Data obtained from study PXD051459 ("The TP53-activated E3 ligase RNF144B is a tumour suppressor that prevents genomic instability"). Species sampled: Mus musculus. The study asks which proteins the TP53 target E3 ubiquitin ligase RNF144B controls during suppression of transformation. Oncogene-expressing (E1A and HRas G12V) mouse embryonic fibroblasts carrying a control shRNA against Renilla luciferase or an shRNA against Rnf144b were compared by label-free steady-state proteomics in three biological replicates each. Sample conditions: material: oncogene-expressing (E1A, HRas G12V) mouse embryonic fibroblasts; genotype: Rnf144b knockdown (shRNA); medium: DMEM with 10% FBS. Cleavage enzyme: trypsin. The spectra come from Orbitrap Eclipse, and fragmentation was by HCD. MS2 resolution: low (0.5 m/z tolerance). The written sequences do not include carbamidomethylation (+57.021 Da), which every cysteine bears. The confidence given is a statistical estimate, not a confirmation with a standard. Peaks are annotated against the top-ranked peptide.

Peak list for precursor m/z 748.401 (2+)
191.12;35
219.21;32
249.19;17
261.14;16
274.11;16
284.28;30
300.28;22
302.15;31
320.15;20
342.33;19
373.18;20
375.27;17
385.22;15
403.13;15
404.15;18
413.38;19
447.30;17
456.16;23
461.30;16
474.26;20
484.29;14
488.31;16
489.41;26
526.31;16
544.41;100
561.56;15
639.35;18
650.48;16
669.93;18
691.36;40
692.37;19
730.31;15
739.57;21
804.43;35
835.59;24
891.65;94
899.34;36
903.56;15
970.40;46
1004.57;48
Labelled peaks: y2 284.28, y3 447.30, y4 544.41, y5 691.36, y6 804.43, y7 891.65, y8 1004.57, y11++ 639.35, b2 219.21, b3 320.15, y4-H2O 526.31, b3-H2O 302.15, b4-H2O 373.18, b5-H2O 474.26, a2 191.12, p-H2O++ 739.57
Peptide: AFTATLSLFPYHK (99%)
Molecular formula: C73H106N16O18
Matched intensity: 55%
Organism: Mus musculus
Precursor neutral mass: 1494.787 Da
Residues the ladder does not order: A1-F2, A4-T5, H12-K13